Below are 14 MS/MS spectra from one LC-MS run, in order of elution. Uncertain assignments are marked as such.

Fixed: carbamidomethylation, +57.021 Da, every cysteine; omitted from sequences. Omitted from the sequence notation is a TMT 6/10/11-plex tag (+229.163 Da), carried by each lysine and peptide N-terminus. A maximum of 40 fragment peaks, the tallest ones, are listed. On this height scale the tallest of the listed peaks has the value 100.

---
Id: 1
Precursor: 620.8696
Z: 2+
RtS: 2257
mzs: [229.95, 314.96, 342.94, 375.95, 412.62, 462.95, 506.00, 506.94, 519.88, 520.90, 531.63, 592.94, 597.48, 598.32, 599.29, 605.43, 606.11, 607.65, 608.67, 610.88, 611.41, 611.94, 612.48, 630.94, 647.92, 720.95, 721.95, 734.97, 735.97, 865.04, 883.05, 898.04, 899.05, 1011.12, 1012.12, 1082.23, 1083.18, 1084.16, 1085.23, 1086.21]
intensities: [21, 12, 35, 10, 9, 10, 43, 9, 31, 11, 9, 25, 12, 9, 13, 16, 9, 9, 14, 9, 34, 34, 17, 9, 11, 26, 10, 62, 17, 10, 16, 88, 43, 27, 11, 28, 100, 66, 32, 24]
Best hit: LYSQGSK
Certainty: very high, 98%
Assigned peaks: y6 at 898.04, y5 at 734.97, b2 at 506.00, y6 isotope at 899.05, b1 at 342.94, prec-18^2+ at 611.94, y3 at 519.88, b4 at 720.95, b3 at 592.94, y5 isotope at 735.97, a1 at 314.96, y4 at 647.92, y3 isotope at 520.90, b4 isotope at 721.95, y1 at 375.95, y2 at 462.95, b6 at 865.04, b2 isotope at 506.94, y4-17 at 630.94

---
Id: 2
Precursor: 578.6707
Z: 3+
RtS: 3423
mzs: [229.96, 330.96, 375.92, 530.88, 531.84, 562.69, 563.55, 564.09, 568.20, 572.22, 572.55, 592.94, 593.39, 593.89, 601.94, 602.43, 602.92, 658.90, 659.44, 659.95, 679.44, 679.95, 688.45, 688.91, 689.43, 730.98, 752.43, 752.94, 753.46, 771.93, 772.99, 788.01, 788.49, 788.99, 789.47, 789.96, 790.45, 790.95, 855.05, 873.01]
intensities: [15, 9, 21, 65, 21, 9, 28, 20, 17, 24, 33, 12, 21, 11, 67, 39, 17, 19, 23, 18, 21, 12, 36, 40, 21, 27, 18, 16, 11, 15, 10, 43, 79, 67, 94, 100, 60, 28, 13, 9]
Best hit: WDQLTLSQ(+0.98)RK
Certainty: very high, 98%
Assigned peaks: b2 at 530.88, y8^2+ at 602.43, prec-18^3+ at 572.55, y9^2+ at 659.44, b2 isotope at 531.84, y1 at 375.92, b9^2+ at 679.44, b3 at 658.90, b4 at 771.93, b4 isotope at 772.99, y3^2+ at 330.96, b5 at 873.01

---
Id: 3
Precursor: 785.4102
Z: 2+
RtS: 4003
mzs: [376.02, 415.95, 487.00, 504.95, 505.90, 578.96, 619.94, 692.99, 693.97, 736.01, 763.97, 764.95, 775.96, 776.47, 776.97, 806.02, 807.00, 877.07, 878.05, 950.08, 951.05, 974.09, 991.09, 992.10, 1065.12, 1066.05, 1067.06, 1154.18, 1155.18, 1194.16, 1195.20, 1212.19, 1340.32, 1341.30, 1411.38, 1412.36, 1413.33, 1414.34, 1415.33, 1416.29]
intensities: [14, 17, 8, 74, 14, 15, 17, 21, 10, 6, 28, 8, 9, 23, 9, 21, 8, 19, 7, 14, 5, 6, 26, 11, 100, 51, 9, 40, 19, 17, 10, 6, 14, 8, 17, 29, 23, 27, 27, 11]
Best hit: WYNAWN(+0.98)EK
Certainty: very high, 99%
Assigned peaks: b6 at 1065.12, y2 at 504.95, b6 isotope at 1066.05, y7 at 1154.18, b4 at 763.97, y6 at 991.09, y4 at 806.02, b3 at 692.99, y7 isotope at 1155.18, y5 at 877.07, b1 at 415.95, b7 at 1194.16, y3 at 619.94, b2 at 578.96, y2 isotope at 505.90, b5 at 950.08, y1 at 376.02, y6 isotope at 992.10, b3 isotope at 693.97, b7 isotope at 1195.20, prec-18^2+ at 775.96, b4 isotope at 764.95, y2-18 or y6-18^2+ at 487.00, y4 isotope at 807.00, y5 isotope at 878.05, a4 at 736.01, y6-17 at 974.09, b5 isotope at 951.05

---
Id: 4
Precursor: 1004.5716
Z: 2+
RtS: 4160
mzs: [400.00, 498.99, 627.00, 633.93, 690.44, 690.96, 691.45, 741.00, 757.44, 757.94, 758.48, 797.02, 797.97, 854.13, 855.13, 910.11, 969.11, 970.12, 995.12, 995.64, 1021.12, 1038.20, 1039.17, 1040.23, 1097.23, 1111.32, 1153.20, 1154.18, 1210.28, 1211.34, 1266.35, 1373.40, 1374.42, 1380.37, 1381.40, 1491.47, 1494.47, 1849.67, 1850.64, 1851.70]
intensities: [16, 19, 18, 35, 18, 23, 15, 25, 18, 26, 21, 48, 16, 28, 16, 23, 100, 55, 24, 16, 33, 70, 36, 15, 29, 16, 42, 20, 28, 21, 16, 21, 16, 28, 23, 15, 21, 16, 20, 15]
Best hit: GLVQNIDQLYSGGGK isolated at M+1
Certainty: very high, 99%
Assigned peaks: b7 at 969.11, y8 at 1038.20, b7 isotope at 970.12, y6 at 797.02, y9 at 1153.20, y8 isotope at 1039.17, y5 at 633.93, b8 at 1097.23, b9 at 1210.28, b6 at 854.13, y11 at 1380.37, b5 at 741.00, y11 isotope at 1381.40, y7 at 910.11, y11^2+ at 690.96, b10 at 1373.40, b9 isotope at 1211.34, y9 isotope at 1154.18, b3 at 498.99, b4 at 627.00, y10 at 1266.35, prec-17^2+ at 995.64, b10 isotope at 1374.42, y6 isotope at 797.97, b6 isotope at 855.13, b2 at 400.00, y12-17 at 1491.47

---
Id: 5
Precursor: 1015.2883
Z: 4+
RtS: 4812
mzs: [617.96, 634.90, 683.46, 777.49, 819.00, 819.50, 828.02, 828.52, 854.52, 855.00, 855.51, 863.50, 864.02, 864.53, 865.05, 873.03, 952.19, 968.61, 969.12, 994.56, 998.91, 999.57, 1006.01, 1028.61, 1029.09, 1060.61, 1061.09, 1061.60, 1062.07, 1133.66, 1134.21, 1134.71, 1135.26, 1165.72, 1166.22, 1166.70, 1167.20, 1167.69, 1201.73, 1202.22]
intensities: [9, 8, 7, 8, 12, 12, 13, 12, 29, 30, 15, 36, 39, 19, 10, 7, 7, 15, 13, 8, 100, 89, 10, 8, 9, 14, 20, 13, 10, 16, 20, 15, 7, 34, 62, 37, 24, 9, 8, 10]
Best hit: N(+0.98)DKSYWLSTTAPLPM(+15.99)MPVAEDEIKPYISR isolated at M+1
Certainty: very low, 35%
Other possibilities: NDKSYWLSTTAPLPMM(+15.99)PVAEDEIKPYISR isolated at M+2 (very low, 15%); NDKSYWLSTTAPLPM(+15.99)MPVAEDEIKPYISR isolated at M+2 (very low, 10%); NDKSYWLSTTAPLP(+15.99)MMPVAEDEIKPYISR isolated at M+2 (very low, 5%)
Assigned peaks, taking the likeliest candidate: y18^2+ at 1166.22, b11^2+ at 864.02, y16^2+ at 1061.09, b13^2+ at 969.12, b10^2+ at 828.52, y8^2+ at 617.96, y19^2+ at 1201.73

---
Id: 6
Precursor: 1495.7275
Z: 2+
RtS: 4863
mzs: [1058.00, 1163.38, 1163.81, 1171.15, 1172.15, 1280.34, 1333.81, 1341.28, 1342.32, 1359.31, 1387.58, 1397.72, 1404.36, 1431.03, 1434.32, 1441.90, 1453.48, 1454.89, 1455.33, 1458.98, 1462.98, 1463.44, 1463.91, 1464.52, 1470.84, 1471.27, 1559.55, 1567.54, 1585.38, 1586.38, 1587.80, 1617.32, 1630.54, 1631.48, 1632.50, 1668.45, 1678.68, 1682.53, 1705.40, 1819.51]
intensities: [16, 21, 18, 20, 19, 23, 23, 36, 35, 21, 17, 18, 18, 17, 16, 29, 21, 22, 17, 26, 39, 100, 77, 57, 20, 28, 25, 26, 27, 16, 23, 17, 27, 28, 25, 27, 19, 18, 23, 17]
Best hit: no peptide assigned

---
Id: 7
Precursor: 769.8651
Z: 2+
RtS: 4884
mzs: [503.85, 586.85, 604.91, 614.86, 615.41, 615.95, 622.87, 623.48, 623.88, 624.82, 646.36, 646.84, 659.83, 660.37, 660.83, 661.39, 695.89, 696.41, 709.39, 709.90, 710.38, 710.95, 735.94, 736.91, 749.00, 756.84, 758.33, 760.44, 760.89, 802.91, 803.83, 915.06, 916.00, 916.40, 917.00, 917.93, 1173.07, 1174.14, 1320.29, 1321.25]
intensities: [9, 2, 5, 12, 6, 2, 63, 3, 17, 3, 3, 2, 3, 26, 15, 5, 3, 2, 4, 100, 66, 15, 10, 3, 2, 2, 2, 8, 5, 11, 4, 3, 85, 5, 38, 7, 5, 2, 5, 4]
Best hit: SCYYLPCFVT
Certainty: low, 55%
Assigned peaks: b5 at 916.00, y5 at 622.87, b4 at 802.91, y6 at 735.94, prec-18^2+ at 760.44, b8 at 1320.29, b7 at 1173.07, y5-18 at 604.91, b4 isotope at 803.83, b8 isotope at 1321.25, y6 isotope at 736.91, b7 isotope at 1174.14

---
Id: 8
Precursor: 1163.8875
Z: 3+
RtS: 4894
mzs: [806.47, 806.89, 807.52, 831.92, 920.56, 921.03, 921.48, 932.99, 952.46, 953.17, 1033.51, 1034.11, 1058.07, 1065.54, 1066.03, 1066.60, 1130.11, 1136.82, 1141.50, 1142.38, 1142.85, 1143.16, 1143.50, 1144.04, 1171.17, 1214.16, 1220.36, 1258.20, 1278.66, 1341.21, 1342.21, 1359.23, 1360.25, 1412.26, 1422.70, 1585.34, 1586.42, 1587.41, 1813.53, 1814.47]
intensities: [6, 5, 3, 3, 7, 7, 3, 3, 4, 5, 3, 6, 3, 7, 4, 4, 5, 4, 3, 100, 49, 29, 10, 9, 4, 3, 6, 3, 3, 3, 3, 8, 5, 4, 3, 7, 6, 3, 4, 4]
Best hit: NDYSYWLSTPEPMPMSM(+15.99)APITGENIRPF
Certainty: very low, 25%
Other possibilities: NDYSYWLSTPEPMPM(+15.99)SMAPITGENIRPF (very low, 20%); NDYSYWLSTPEPM(+15.99)PMSMAPITGENIRPF (very low, 15%); NDYSYWLSTPEPMP(+15.99)MSMAPITGENIRPF (very low, 10%)
Assigned peaks, taking the likeliest candidate: b9 at 1359.23, b11 at 1585.34, b11 isotope at 1586.42, b9 isotope at 1360.25, y19^2+ at 1066.03, b13 isotope at 1814.47, b13 at 1813.53, b7 at 1171.17, b6 at 1058.07, y8 at 932.99, b8 at 1258.20

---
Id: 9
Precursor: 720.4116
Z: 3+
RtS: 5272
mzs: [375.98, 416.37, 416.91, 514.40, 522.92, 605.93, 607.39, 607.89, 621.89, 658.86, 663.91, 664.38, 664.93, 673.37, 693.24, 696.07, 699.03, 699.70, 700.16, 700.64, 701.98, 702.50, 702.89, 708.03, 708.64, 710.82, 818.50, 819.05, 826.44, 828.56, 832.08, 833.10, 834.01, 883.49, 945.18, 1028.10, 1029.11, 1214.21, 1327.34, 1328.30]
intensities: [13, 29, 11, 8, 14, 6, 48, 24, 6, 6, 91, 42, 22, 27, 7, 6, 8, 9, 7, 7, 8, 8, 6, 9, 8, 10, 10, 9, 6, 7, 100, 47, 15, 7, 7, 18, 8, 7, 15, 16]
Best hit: EVLEQ(+0.98)AGAWIPLVM(+15.99)K
Certainty: high, 90%
Assigned peaks: y5 at 832.08, b10^2+ at 663.91, b9^2+ at 607.39, y5 isotope at 833.10, y5^2+ at 416.37, b8 at 1028.10, b10 at 1327.34, y2 at 522.92, y1 at 375.98, b13^2+ at 818.50, b8 isotope at 1029.11, b8^2+ at 514.40, b9 at 1214.21, y6 at 945.18

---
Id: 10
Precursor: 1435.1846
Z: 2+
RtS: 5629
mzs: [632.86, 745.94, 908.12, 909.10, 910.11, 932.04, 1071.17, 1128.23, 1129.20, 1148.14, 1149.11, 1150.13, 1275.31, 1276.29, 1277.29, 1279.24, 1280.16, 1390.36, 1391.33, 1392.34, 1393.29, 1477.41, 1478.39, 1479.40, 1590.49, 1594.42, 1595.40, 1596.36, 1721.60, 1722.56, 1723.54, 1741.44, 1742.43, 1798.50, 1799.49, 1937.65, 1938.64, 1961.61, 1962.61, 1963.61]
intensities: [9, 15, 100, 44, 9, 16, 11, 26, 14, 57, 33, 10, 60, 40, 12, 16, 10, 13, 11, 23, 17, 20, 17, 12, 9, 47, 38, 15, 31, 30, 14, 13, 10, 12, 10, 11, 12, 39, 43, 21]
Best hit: NECLWTDMLSN(+0.98)FGYPGYQSK
Certainty: very high, 98%
Assigned peaks: y6 at 908.12, y9 at 1275.31, b7 at 1148.14, b11 at 1594.42, y6 isotope at 909.10, b14 isotope at 1962.61, y9 isotope at 1276.29, b14 at 1961.61, b11 isotope at 1595.40, b7 isotope at 1149.11, y13 at 1721.60, y13 isotope at 1722.56, y8 at 1128.23, b9 at 1392.34, y11 at 1477.41, b9 isotope at 1393.29, y11 isotope at 1478.39, b5 at 932.04, b8 at 1279.24, b4 at 745.94, y8 isotope at 1129.20, b12 at 1741.44, y10 at 1390.36, y15 isotope at 1938.64, b13 at 1798.50, b10 at 1479.40, y7 at 1071.17, y15 at 1937.65, y10 isotope at 1391.33, b13 isotope at 1799.49, b8 isotope at 1280.16, b12 isotope at 1742.43, y12 at 1590.49, b3 at 632.86

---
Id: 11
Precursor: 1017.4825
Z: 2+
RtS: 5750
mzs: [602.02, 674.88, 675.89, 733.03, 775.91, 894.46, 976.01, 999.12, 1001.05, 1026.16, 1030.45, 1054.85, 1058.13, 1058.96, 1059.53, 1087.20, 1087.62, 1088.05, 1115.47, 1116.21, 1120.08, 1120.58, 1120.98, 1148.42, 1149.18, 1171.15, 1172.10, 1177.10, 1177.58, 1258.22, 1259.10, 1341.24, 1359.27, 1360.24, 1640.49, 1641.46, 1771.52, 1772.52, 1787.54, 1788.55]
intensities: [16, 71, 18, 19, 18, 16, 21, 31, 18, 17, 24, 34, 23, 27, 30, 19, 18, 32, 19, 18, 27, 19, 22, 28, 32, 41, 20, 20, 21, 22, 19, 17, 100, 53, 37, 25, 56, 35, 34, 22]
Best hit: unidentified

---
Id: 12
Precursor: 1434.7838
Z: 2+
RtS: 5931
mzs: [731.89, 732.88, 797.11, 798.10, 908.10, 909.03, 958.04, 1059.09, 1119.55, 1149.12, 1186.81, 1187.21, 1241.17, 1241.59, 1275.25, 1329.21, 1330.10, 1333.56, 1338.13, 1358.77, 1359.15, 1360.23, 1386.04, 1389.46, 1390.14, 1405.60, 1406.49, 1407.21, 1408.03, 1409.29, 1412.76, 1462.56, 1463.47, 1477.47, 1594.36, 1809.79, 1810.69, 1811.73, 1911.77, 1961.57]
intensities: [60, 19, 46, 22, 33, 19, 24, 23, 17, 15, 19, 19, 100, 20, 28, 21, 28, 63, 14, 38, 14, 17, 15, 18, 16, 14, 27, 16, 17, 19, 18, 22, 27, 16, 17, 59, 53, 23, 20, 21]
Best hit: TGGSAQ(+0.98)PETPYSGPGLLIDSLVLLPR
Certainty: moderate, 65%
Assigned peaks: y24^2+ at 1241.17, b6 or y14^2+ at 731.89, y17 at 1809.79, y17 isotope at 1810.69, y7 at 797.11, b13 at 1463.47, b12 at 1406.49, b8 at 958.04, b9 at 1059.09, y14 at 1462.56, y7 isotope at 798.10, b12-17 at 1389.46, y13 at 1405.60

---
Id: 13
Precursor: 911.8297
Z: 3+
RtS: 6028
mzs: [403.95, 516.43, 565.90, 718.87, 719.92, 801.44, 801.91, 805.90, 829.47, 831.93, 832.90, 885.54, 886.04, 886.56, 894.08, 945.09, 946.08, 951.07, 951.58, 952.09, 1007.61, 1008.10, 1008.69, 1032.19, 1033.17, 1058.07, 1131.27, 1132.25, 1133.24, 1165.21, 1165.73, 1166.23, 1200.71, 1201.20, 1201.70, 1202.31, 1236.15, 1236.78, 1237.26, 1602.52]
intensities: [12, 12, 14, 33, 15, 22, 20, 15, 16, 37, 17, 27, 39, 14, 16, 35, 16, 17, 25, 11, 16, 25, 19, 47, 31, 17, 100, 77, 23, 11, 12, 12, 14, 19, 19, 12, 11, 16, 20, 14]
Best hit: GYN(+0.98)QILIVPMGATSILIDEAAASR
Certainty: low, 50%
Other possibilities: GYNQ(+0.98)ILIVPMGATSILIDEAAASR (very low, 25%)
Assigned peaks, taking the likeliest candidate: b8 at 1131.27, b8 isotope at 1132.25, b7 at 1032.19, b15-18^2+ at 886.04, y8 at 831.93, y9 at 945.09, y7 at 718.87, b7 isotope at 1033.17, b17^2+ at 1008.10, b16^2+ at 951.58, y16^2+ at 801.44, b21^2+ at 1201.20, y8 isotope at 832.90, b22^2+ at 1236.78, y9 isotope at 946.08, y7 isotope at 719.92, y16 at 1602.52, b20^2+ at 1165.73, b7^2+ at 516.43, y4 at 403.95

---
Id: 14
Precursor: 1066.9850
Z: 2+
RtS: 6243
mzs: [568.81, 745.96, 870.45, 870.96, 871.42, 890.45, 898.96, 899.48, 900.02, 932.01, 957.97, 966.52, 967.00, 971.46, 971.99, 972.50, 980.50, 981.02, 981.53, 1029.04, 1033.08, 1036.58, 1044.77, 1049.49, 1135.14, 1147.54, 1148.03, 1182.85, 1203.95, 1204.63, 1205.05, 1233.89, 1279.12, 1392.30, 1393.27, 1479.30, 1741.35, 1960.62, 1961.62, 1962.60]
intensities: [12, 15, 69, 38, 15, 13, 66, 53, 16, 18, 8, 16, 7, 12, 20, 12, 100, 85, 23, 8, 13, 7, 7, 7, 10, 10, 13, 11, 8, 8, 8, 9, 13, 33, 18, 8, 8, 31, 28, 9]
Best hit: NECLWTDMLSNFGYPG
Certainty: high, 90%
Assigned peaks: b9 at 1392.30, b14 at 1960.62, b14 isotope at 1961.62, b9 isotope at 1393.27, b5 at 932.01, b4 at 745.96, b7 at 1148.03, b8 at 1279.12, b6 at 1033.08, b10 at 1479.30, y9-18 at 967.00

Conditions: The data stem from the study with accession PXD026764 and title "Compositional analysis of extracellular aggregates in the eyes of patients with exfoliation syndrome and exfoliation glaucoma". Sample from Homo sapiens. Peptides were generated by digestion with trypsin. Spectra were acquired by CID fragmentation; the instrument was Orbitrap Fusion. Expect fragment mass errors of up to 0.5 m/z.